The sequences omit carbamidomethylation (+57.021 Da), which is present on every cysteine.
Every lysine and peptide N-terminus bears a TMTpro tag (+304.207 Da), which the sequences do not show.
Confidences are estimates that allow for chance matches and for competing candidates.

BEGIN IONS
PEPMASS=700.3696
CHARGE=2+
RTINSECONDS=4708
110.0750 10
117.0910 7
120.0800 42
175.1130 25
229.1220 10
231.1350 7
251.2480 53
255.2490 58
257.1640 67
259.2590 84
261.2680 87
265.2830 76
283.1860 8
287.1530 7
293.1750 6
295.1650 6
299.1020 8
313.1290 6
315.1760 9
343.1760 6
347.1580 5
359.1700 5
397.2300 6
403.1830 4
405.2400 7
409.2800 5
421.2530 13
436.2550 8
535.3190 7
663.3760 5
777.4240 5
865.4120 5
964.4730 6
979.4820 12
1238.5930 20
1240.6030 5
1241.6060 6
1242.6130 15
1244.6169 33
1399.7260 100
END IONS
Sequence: MVQNSDFVR
Estimated confidence: very high
Mods: only the fixed ones
Monoisotopic mass: 1398.7250 Da
Precursor mass error: -0.3 ppm
Bonds covered: 5 of 8
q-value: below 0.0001
Neutral mass: 1398.725 Da
Annotated peaks: 421.2530: y3; 865.4120: y7; 964.4730: y8; 436.2550: b1; 535.3190: b2; 663.3760: b3; 777.4240: b4; 979.4820: b6; 257.1640: y2-NH3; 1399.7260: p; 120.0800: Imm-F

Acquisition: Organism of origin: Cricetulus griseus. Conditions of this sample: run type: fraction series; strain: CHO-K1 GS; material: cells; extract: tryptic peptides, high pH reversed-phase fraction; fraction: fraction 3. enzyme=trypsin. Spectrometer: timsTOF Pro.